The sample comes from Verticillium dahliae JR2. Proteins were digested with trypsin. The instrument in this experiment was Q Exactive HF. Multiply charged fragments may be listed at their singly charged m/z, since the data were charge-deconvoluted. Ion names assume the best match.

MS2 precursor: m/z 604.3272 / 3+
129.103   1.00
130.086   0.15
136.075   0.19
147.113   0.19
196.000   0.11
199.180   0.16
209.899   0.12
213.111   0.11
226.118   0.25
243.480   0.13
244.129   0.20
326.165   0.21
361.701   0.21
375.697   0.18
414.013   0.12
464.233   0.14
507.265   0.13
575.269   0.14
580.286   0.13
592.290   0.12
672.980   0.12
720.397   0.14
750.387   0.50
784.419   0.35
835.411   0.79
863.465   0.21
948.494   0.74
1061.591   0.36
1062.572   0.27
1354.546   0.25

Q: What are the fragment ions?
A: 147.11 [y1 +K]; 464.23 [y4 +TSE]; 592.29 [y5 +Q]; 720.40 [y6 +K]; 835.41 [y7 +D]; 948.49 [y8 +L]; 1061.59 [y9 +I]; 784.42 [y14(2+)]; 244.13 [b2 +DK]; 580.29 [b5 +AQH]; 326.17 [b6(2+) +A]; 750.39 [b7 +V]; 375.70 [b7(2+)]; 863.47 [b8 +I]; 129.10 [y1-H2O]; 130.09 [y1-NH3]; 575.27 [y5-NH3]; 226.12 [b2-H2O]; 213.11 [b4-H2O(2+)]

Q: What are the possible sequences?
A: DKAQHAVILDKQTSEK
Confidence: 99%